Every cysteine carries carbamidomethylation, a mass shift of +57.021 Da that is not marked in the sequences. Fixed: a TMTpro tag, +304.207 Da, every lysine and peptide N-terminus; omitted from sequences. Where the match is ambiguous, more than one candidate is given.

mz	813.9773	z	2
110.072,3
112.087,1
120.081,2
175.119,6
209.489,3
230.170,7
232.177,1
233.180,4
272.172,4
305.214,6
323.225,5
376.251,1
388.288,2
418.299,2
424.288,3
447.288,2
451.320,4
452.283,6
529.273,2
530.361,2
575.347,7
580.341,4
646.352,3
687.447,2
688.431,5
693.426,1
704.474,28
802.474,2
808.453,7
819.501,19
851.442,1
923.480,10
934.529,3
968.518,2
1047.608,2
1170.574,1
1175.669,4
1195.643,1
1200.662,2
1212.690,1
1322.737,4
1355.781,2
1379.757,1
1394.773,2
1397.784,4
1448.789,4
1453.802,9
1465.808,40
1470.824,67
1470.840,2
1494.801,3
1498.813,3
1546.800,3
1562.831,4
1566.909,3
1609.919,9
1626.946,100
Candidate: FQIDDKPR (prob. 99%)
Elemental formula: C61[13C]14H121N15[15N]4O20; Calculated monoisotopic mass: 1625.9386 Da; Error: +0.9 ppm; Bonds covered: 7 of 7; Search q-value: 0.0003; Protein match: 39S ribosomal protein S30, mitochondrial (MRPS30, A0A9F2QAT7); Location: 222-229; Taxon: Python bivittatus; Measured neutral mass: 1625.940 Da; Order taken from the database: none
Interpreted peaks: Imm-R-NH3 at 112.09, Imm-F at 120.08, y1+ at 175.12, y2+ at 272.17, cleaved tag at 305.21, a1+ at 424.29, b1+ at 452.28, b2+ at 580.34, y3-NH3+ at 687.45, b3+ at 693.43, y3+ at 704.47, y4-NH3+ at 802.47, b4+ at 808.45, y4+ at 819.50, b5+ at 923.48, y5+ at 934.53, y6+ at 1047.61, y7+ at 1175.67, b6+ at 1355.78, prec+ at 1626.95

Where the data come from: Sample from Python bivittatus. Recorded for this sample: material: heart ventricle tissue; mixed: pooled feeding timepoints (TMT multiplex). The proteins had been digested by trypsin. Mass spectrometer: Q Exactive HF-X. Multiply charged fragments may be listed at their singly charged m/z, since the data were charge-deconvoluted.